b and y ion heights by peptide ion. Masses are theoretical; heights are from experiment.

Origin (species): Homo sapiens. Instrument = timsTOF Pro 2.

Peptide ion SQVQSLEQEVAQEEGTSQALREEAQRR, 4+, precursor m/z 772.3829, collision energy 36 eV
216.098(1.00) "b2";530.257(0.59) "b5";
530.316(0.58) "y4";643.341(0.59) "b6";
751.395(0.83) "y13++";944.467(0.81) "y16++";
979.986(0.52) "y17++";1029.520(0.65) "y18++";
1128.553(0.41) "b10";1327.649(0.10) "b12"

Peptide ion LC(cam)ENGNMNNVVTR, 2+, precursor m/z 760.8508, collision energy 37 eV
274.122(0.40) "b2";276.167(0.62) "y2";
375.235(0.68) "y3";403.165(0.54) "b3";
474.303(0.44) "y4";517.208(0.29) "b4";
588.346(0.38) "y5";688.272(0.08) "b6";
702.389(1.00) "y6";819.312(0.23) "b7";
833.430(0.39) "y7";933.355(0.17) "b8";
947.473(0.38) "y8";1004.494(0.06) "y9";
1047.398(0.28) "b9";1118.537(0.31) "y10";
1146.467(0.42) "b10";1247.580(0.41) "y11"

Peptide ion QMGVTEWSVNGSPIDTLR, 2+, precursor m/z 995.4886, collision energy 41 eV
260.106(0.73) "b2";288.203(0.61) "y2";
416.196(0.83) "b4";504.278(0.53) "y4";
517.244(0.32) "b5";646.286(0.49) "b6";
714.414(0.86) "y6";801.446(0.21) "y7";
832.366(0.24) "b7";858.468(0.52) "y8";
972.511(0.23) "y9";1071.579(1.00) "y10";
1132.509(0.55) "b10";1158.611(0.52) "y11";
1276.563(0.41) "b12";1344.691(0.58) "y12";
1473.733(0.46) "y13";1486.699(0.52) "b14"

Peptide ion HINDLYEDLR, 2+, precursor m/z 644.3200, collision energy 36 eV
251.150(1.00) "b2";288.203(0.81) "y2";
480.220(0.81) "b4";593.304(0.92) "b5";
695.336(1.00) "y5";756.367(0.26) "b6";
808.420(0.70) "y6";923.447(0.63) "y7";
1000.437(0.62) "b8";1037.490(0.79) "y8";
1113.521(0.44) "b9";1150.574(0.65) "y9"

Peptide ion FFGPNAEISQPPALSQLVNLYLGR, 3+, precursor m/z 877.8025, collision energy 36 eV
345.224(0.62) "y3";352.166(0.18) "b3";
508.288(0.46) "y4";538.317(0.23) "y9++";
621.372(0.15) "y5";634.298(0.44) "b6";
735.415(0.58) "y6";763.341(0.30) "b7";
770.946(1.00) "y14++";834.483(0.66) "y7";
834.975(0.57) "y15++";876.425(0.41) "b8";
878.491(0.44) "y16++";935.033(0.50) "y17++";
947.567(0.32) "y8";963.457(0.47) "b9";
1075.626(0.26) "y9";1091.516(0.30) "b10";
1162.658(0.64) "y10";1275.742(0.26) "y11";
1346.779(0.07) "y12";1356.658(0.19) "b13"

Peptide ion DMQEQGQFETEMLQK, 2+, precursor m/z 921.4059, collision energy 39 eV
375.133(1.00) "b3";388.255(0.54) "y3";
504.176(0.60) "b4";519.296(0.68) "y4";
632.234(0.92) "b5";648.339(0.62) "y5";
749.386(0.58) "y6";817.315(0.64) "b7";
878.429(0.64) "y7";964.383(0.49) "b8";
1025.497(0.50) "y8";1153.556(0.12) "y9";
1210.577(0.12) "y10";1338.636(1.00) "y11";
1467.678(0.57) "y12";1695.699(0.53) "b14"

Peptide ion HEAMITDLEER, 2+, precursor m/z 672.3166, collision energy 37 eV
267.109(0.61) "b2";304.162(0.14) "y2";
338.146(0.30) "b3";433.204(0.15) "y3";
469.186(0.33) "b4";546.288(0.48) "y4";
582.270(0.29) "b5";661.315(0.26) "y5";
683.318(0.16) "b6";762.363(0.64) "y6";
798.345(0.34) "b7";875.447(0.49) "y7";
911.429(0.11) "b8";1006.487(0.48) "y8";
1040.472(0.15) "b9";1077.525(1.00) "y9";
1169.514(0.02) "b10";1206.567(0.51) "y10"

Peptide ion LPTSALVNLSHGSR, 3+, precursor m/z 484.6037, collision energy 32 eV
456.231(0.49) "y4";470.261(0.30) "b5";
543.263(1.00) "y5";595.830(0.73) "b12++";
621.333(0.58) "y12++";656.347(0.41) "y6";
770.390(0.60) "y7";869.459(0.56) "y8";
982.543(0.23) "y9";1140.612(0.37) "y11";
1241.660(0.43) "y12"

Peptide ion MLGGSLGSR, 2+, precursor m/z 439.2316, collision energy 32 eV
245.132(0.11) "b2";262.151(0.27) "y2";
302.153(0.50) "b3";432.257(0.22) "y4";
559.291(0.48) "b6";576.310(0.21) "y6";
616.312(0.49) "b7";633.331(1.00) "y7"

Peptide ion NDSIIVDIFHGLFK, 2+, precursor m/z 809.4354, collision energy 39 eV
230.077(0.52) "b2";317.109(0.57) "b3";
430.193(0.55) "b4";543.277(0.53) "b5";
601.346(0.53) "y5";748.414(0.93) "y6";
861.498(1.00) "y7";976.525(0.42) "y8";
1075.594(0.65) "y9";1188.678(0.61) "y10";
1211.605(0.28) "b11"

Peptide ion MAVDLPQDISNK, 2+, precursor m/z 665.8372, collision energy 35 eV
417.180(0.34) "b4";530.264(0.35) "b5";
576.299(0.66) "y5";704.357(1.00) "y6";
801.410(0.72) "y7";870.403(0.25) "b8";
914.494(0.60) "y8";1029.521(0.18) "y9";
1128.589(0.45) "y10";1199.627(0.48) "y11"

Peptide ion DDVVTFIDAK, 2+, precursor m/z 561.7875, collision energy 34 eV
218.150(1.00) "y2";231.061(0.41) "b2";
330.130(0.52) "b3";333.177(0.39) "y3";
446.261(0.35) "y4";593.329(0.18) "y5";
694.377(0.74) "y6";793.445(0.24) "y7";
892.514(0.21) "y8"

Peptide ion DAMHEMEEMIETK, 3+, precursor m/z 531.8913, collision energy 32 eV
248.160(0.37) "y2";377.203(0.55) "y3";
455.171(1.00) "b4";490.287(0.63) "y4";
584.213(0.47) "b5";621.328(0.54) "y5";
638.781(0.62) "y10++";715.254(0.55) "b6";
750.370(0.51) "y6";844.296(0.27) "b7";
879.413(0.53) "y7";973.339(0.55) "b8";
1139.496(0.19) "y9"